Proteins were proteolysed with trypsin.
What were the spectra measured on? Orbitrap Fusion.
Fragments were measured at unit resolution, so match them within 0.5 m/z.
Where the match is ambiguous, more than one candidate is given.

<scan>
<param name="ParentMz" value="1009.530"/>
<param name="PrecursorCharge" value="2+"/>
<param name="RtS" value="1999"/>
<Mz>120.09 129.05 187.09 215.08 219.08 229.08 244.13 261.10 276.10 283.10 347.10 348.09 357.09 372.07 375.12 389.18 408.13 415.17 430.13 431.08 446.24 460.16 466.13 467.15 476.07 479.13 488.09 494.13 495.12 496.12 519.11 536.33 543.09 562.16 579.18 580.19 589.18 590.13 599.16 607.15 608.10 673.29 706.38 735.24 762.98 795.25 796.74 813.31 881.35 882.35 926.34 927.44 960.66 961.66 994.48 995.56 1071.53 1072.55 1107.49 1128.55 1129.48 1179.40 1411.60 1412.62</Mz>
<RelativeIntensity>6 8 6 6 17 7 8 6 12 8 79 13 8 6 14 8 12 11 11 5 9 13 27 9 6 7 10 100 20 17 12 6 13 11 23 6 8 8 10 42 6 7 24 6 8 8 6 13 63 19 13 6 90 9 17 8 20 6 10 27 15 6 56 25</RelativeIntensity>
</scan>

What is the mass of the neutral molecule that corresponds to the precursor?
Multiplying (m/z − 1.00728) by 2 gives a neutral mass of 2017.045 Da.

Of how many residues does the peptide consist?
18 amino acid residues.

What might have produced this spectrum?
M[+15.9949]AQFIPWGPTSIQVALSR
ID confidence: very strong
Not ruled out: -

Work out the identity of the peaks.
m/z 219.08: b2
m/z 244.13: y2-H2O
m/z 347.10: b3
m/z 357.09: y3-H2O
m/z 375.12: y3
m/z 446.24: y4
m/z 466.13: a4
m/z 476.07: b4-H2O
m/z 494.13: b4
m/z 495.12: b4 13C
m/z 536.33: y10 2+
m/z 579.18: a5
m/z 589.18: b5-H2O
m/z 590.13: b5-NH3
m/z 607.15: b5
m/z 608.10: b5 13C
m/z 673.29: y6
m/z 706.38: y13 2+
m/z 762.98: y14 2+
m/z 1071.53: y10
m/z 1072.55: y10 13C
m/z 1128.55: y11
m/z 1129.48: y11 13C
m/z 1411.60: y13
m/z 1412.62: y13 13C

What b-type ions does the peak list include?
b2, b3, b4 and b5.

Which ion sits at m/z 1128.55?
m/z 1128.55 is identified as y11, representing the last 11 residues (GPTSIQVALSR), charge 1+.

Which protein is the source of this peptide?
Tubulin gamma-1 chain (gammaTub23C, P23257, Drosophila melanogaster), residues 350 to 367.

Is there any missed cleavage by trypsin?
Missed sites: 0.